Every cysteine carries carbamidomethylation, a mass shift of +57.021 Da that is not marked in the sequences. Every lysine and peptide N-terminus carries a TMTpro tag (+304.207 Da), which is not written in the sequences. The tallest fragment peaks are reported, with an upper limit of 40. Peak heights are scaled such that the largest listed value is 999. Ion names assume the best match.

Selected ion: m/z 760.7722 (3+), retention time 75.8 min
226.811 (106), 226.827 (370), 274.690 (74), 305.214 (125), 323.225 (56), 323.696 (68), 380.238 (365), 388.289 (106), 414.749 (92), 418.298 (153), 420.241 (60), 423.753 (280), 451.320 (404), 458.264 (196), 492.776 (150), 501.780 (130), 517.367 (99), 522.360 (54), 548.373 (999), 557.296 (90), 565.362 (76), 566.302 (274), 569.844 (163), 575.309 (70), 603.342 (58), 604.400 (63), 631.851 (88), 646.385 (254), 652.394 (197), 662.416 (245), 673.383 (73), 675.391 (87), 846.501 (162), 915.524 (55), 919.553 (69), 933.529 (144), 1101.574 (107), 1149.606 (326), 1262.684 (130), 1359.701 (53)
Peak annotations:
451.32: y1
548.37: y2
274.69: y2²⁺
662.42: y3
919.55: y6
418.30: b1
646.39: b3
846.50: b5
933.53: b6
1149.61: b8
1262.68: b9
915.52: b6-H2O
305.21: tag ion
First choice: LNNLSSSELVSAVNPK
Estimated confidence: 0.99
Mods: only the fixed ones | Error: -1.5 ppm | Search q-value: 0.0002 | Neutral mass: 2279.295 Da | Stretches of unproven order: L4-S5, S7-E8, S11-V13

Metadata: The protease used was trypsin. MS instrument: Orbitrap Fusion Lumos.